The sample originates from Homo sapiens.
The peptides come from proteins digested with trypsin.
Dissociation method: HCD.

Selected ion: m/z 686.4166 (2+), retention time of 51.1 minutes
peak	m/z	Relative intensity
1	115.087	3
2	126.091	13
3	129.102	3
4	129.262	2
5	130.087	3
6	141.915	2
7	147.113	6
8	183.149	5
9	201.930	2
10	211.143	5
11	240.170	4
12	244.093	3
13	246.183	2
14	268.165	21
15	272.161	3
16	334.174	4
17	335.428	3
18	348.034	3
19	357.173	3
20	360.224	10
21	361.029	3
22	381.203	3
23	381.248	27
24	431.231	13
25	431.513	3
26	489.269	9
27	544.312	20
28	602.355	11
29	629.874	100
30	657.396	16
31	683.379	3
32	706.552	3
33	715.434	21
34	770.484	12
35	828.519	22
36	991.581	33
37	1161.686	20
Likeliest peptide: LPK(+42.01)YILLENVK
Confidence: 95%
Not ruled out: none close
Modified residues: acetylation on K3; Formula: C66H110N14O17; Calculated mass: 1370.8173 Da; Mass error: +1.0 ppm; Matched intensity: 92%; Backbone bonds with an ion: 10 of 10; Source protein: tRNA (cytosine(38)-C(5))-methyltransferase (TRDMT1, O14717); Location: 112-122; Organism: Homo sapiens; Precursor neutral mass: 1370.819 Da
Matched peaks: 629.874 = y10²⁺, 991.581 = y8, 381.248 = b3, 828.519 = y7, 268.165 = int(PK(+42.01)), 715.434 = y6, 544.312 = b4, 1161.686 = y9, 657.396 = b5, 126.091 = immonium K(ac)-NH3, 431.231 = int(PK(+42.01)Y), 770.484 = b6, 602.355 = y5, 360.224 = y3, 489.269 = y4, 147.113 = y1, 183.149 = a2, 211.143 = b2, 334.174 = int(K(+42.01)Y), 240.170 = int(PK(+42.01)-CO), 129.102 = y1-H2O, 244.093 = int(EN), 130.087 = y1-NH3, 246.183 = y2